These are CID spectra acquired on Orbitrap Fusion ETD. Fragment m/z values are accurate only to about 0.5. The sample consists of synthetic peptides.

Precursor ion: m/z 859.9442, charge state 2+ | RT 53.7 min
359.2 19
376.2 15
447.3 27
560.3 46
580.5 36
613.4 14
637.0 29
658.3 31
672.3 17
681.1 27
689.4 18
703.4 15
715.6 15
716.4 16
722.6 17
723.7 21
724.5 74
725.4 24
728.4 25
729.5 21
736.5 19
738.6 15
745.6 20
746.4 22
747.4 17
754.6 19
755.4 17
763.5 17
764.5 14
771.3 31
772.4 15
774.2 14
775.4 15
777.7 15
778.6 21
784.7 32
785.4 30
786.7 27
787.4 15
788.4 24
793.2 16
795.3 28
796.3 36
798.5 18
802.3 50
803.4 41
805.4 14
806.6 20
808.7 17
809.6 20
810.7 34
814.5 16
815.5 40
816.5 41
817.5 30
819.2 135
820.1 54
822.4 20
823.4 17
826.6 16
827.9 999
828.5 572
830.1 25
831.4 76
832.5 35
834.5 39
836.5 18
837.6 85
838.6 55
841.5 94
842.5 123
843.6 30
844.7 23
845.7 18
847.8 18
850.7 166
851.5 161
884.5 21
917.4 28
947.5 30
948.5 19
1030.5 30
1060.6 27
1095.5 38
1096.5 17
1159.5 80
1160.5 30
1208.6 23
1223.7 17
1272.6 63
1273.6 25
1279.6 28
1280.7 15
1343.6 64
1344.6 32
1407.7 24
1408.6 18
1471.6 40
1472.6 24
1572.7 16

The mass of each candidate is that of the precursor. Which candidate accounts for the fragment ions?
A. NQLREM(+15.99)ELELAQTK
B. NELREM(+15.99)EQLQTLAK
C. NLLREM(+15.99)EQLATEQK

The peptide is NQLREM(+15.99)ELELAQTK (A).

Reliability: near certain, 99%
Assignments: y3 = 376.2, y4 = 447.3, y5 = 560.3, b6-NH3 = 771.3, b6-NH3 iso1 = 772.4, y7-NH3 = 785.4, b6 = 788.4, prec-H2O^2 = 850.7, b7 = 917.4, b8 = 1030.5, b9 = 1159.5, b9 iso1 = 1160.5, b10 = 1272.6, b10 iso1 = 1273.6, b11 = 1343.6, b11 iso1 = 1344.6, b12 = 1471.6, b12 iso1 = 1472.6